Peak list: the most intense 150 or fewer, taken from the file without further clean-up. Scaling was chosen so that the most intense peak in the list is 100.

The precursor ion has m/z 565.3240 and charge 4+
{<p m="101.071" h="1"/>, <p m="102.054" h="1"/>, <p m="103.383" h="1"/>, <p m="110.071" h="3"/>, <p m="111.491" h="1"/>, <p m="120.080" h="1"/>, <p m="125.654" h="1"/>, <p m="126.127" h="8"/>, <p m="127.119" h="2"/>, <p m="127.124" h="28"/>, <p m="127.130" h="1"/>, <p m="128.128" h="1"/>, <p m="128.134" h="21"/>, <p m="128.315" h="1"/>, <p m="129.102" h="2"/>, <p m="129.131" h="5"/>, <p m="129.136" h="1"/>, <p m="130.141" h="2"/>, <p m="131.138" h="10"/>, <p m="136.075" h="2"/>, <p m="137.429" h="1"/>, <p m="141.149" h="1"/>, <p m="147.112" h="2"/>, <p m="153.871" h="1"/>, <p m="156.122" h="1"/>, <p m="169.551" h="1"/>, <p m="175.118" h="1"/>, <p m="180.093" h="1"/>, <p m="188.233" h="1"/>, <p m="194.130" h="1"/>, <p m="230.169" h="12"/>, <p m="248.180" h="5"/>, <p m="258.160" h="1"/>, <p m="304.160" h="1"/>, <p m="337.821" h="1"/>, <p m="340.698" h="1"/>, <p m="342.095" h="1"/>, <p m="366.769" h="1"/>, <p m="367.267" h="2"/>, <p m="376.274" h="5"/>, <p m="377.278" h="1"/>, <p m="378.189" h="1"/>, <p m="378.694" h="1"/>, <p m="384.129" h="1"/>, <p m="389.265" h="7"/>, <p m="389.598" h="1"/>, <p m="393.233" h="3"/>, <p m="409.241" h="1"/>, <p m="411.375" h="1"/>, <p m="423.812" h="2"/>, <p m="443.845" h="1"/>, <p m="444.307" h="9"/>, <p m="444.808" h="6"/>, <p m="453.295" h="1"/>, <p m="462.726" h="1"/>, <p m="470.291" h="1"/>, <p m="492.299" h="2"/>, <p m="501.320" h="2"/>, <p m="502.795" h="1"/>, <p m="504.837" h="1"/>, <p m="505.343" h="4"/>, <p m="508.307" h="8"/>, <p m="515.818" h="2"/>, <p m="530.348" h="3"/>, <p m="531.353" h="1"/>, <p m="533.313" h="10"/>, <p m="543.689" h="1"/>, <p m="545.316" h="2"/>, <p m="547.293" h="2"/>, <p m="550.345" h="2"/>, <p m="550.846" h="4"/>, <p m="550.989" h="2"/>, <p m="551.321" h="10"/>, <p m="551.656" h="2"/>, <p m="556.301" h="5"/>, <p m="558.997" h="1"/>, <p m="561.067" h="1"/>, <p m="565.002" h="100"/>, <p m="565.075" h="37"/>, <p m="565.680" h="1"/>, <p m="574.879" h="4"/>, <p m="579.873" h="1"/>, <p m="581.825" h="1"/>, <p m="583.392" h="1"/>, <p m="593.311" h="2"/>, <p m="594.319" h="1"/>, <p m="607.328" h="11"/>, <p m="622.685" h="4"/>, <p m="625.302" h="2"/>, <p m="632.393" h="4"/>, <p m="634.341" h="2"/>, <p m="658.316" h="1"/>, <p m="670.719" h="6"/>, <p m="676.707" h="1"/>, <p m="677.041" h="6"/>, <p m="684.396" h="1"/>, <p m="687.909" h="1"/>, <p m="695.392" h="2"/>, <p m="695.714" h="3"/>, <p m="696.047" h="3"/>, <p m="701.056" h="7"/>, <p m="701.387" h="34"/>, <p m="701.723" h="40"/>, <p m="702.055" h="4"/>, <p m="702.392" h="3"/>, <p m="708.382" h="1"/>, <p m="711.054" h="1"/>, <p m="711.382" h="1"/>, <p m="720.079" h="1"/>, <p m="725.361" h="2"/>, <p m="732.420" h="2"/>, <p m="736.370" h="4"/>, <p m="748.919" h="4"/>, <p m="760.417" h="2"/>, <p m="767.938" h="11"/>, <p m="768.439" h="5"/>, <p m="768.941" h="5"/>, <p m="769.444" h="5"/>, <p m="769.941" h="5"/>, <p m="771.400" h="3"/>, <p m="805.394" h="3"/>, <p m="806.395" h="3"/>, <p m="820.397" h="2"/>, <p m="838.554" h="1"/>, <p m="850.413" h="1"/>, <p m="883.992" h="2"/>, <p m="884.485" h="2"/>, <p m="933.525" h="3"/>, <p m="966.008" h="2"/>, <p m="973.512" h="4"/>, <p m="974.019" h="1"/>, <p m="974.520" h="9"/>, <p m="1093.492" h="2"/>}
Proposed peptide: (tmt)-YVDENQDRYIK(tmt)K(tmt) (99%)
Formula: C93[13C]12H167N22[15N]3O29
Calculated mass: 2257.2675 Da
From protein: Cytosolic non-specific dipeptidase (CNDP2, A0ABI7X4T6)
Position in protein: 10-21
Protein's organism: Felis catus
Stretches of unproven order: Q6-D7
Annotation:
101.07	Imm-Q
102.05	Imm-E
126.13	tag reporter
127.12	tag reporter
127.12	tag reporter
127.13	tag reporter
128.13	tag reporter
128.13	tag reporter
129.13	tag reporter
129.14	tag reporter
130.14	tag reporter
131.14	tag reporter
136.08	Imm-Y
230.17	tag ion
367.27	y2++
376.27	y1
377.28	y1 13C
389.27	y5+++
389.60	y5+++ 13C
393.23	b1
423.81	y3++
470.29	y7+++
492.30	b2
505.34	y4++
508.31	y8+++
551.32	y9+++
551.66	y9+++ 13C
561.07	prec-NH3++++
574.88	y5-NH3++
583.39	y5++
607.33	b3
622.69	y11+++
625.30	b8++
632.39	y6-NH3++
736.37	b4
850.41	b5
883.99	y10++
933.53	y11++
1093.49	b7

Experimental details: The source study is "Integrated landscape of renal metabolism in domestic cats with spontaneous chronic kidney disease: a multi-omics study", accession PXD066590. The sample is from Felis catus. Conditions of this sample: material: kidney cortex. Digestion enzyme: trypsin. Analysis was carried out on Orbitrap Fusion Lumos.